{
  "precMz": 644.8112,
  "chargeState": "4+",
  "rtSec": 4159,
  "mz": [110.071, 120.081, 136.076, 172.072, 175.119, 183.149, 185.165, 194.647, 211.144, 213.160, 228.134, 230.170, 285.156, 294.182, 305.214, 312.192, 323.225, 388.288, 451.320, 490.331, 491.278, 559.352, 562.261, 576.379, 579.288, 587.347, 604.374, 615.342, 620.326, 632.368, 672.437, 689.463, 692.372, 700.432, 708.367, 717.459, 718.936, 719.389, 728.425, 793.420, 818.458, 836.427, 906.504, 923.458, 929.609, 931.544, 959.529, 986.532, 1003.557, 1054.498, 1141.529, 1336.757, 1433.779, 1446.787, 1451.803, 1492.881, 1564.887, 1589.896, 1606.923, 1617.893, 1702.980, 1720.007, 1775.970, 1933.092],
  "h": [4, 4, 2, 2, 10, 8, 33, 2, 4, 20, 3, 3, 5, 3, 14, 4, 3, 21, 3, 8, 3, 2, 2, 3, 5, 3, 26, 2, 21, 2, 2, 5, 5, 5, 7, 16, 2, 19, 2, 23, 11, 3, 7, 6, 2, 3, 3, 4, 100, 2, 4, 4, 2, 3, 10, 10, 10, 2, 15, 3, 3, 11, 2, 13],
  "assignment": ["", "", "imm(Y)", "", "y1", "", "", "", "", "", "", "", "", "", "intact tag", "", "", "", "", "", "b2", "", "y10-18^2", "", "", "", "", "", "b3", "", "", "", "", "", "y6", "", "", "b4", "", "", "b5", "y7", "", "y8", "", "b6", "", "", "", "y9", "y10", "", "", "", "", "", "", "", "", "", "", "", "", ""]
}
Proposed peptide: (+304.21)-DAEVVLC(+57.02)GGTESMSQSPYSVR (99%)
PTMs: a TMTpro tag on the N-terminus and carbamidomethylation on C7
Monoisotopic mass: 2575.2219 Da
Backbone bonds with an ion: 11 of 20
Protein match: 3-ketoacyl-CoA thiolase, mitochondrial (Acaa2, P13437)
Organism: Rattus norvegicus
Residues the ladder does not order: D1-A2, C7-E11, S16-V20

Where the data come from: Organism(s): Rattus norvegicus. Sample details: material: hippocampus; time: young adult (8 weeks old at start); tmt mix: ethanol gavage and water gavage rats; fraction: 15. The peptides come from proteins digested with trypsin. Acquisition instrument: Q Exactive HF.